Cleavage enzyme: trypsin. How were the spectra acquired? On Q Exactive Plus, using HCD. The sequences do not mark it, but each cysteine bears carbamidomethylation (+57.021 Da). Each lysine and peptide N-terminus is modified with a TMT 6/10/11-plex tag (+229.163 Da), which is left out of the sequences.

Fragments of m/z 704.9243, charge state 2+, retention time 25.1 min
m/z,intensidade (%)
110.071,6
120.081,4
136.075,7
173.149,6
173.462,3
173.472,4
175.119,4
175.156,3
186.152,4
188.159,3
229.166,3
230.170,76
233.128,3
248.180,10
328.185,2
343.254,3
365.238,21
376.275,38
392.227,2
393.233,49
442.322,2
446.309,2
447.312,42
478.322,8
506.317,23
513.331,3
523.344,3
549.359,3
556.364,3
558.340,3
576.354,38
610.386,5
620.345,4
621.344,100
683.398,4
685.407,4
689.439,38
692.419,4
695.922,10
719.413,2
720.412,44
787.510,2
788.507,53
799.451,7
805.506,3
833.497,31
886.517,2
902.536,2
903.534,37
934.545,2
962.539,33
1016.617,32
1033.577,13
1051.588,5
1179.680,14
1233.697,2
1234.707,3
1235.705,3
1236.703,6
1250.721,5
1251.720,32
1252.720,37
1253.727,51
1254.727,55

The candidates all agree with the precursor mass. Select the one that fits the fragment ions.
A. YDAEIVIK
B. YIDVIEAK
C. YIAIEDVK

B
Ion types: b and y; matched: 4 for A, 14 for B and 7 for C.

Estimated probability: 99%
Identified fragments:
  376.275 y1
  447.312 y2
  576.354 y3
  689.439 y4
  788.507 y5
  903.534 y6
  1016.617 y7
  393.233 b1
  506.317 b2
  621.344 b3
  720.412 b4
  833.497 b5
  962.539 b6
  1033.577 b7
  558.340 y3-H2O
  365.238 a1
  478.322 a2
  692.419 a4
  805.506 a5
  934.545 a6
  695.922 parent-H2O²⁺
  328.185 IDV internal
  136.075 Y immonium
  230.170 intact tag